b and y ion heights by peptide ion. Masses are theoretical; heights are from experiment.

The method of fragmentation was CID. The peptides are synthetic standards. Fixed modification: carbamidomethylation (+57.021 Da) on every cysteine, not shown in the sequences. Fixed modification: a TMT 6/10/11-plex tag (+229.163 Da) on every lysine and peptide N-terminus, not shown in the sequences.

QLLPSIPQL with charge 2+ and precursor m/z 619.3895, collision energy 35
357.213   68 = y3;
358.229   11 = b1;
470.297   1 = y4;
584.397   16 = b3;
654.382   15 = y6;
768.482   2 = b5;
880.550   4 = y8;
881.566   100 = b6

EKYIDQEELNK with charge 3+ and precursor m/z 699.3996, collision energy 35
359.213   7 = b1;
366.726   1 = y4^2;
376.276   11 = y1;
431.248   2 = y5^2;
440.271   9 = b3^2;
490.319   15 = y2;
496.813   7 = b4^2;
554.326   100 = b5^2;
603.403   14 = y3;
609.332   1 = y8^2;
618.355   7 = b6^2;
682.877   23 = b7^2;
690.864   6 = y9^2;
716.471   2 = b2;
732.445   12 = y4;
747.398   30 = b8^2;
803.940   15 = b9^2;
861.488   16 = y5;
879.534   2 = b3;
989.547   15 = y6;
992.618   3 = b4;
1104.573   4 = y7;
1107.645   2 = b5

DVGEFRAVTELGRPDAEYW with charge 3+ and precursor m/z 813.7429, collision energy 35
345.197   9 = b1;
368.160   3 = y2;
444.266   5 = b2;
467.253   7 = b6^2;
501.287   7 = b3;
502.772   3 = b7^2;
552.306   1 = b8^2;
553.767   4 = y9^2;
602.830   11 = b9^2;
630.330   43 = b4;
667.351   22 = b10^2;
668.812   3 = y11^2;
683.267   2 = y5;
718.346   2 = y12^2;
723.893   5 = b11^2;
752.404   28 = b12^2;
753.865   1 = y13^2;
777.398   5 = b5;
780.320   13 = y6;
830.454   6 = b13^2;
831.915   2 = y14^2;
905.450   100 = y15^2;
933.499   1 = b6;
936.421   6 = y7;
969.971   1 = y16^2;
972.013   2 = b16^2;
993.442   4 = y8;
998.482   5 = y17^2;
1004.536   1 = b7;
1036.534   4 = b17^2;
1048.016   24 = y18^2;
1103.605   1 = b8;
1106.526   14 = y9;
1118.066   1 = b18^2;
1235.569   2 = y10;
1336.617   3 = y11;
1435.685   1 = y12;
1506.722   3 = y13

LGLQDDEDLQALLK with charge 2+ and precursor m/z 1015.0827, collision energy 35
343.254   8 = b1;
376.276   28 = y1;
400.276   10 = b2;
489.360   25 = y2;
513.360   14 = b3;
515.329   2 = y7^2;
602.444   20 = y3;
641.418   17 = b4;
673.481   24 = y4;
756.445   60 = b5;
758.906   2 = y11^2;
801.540   12 = y5;
871.472   72 = b6;
914.624   80 = y6;
1000.515   8 = b7;
1029.651   12 = y7;
1115.542   100 = b8;
1158.693   60 = y8;
1228.626   16 = b9;
1273.720   52 = y9;
1356.684   27 = b10;
1388.747   17 = y10;
1427.722   22 = b11;
1516.806   9 = y11;
1540.806   31 = b12;
1629.890   3 = y12;
1653.890   26 = b13;
1686.911   18 = y13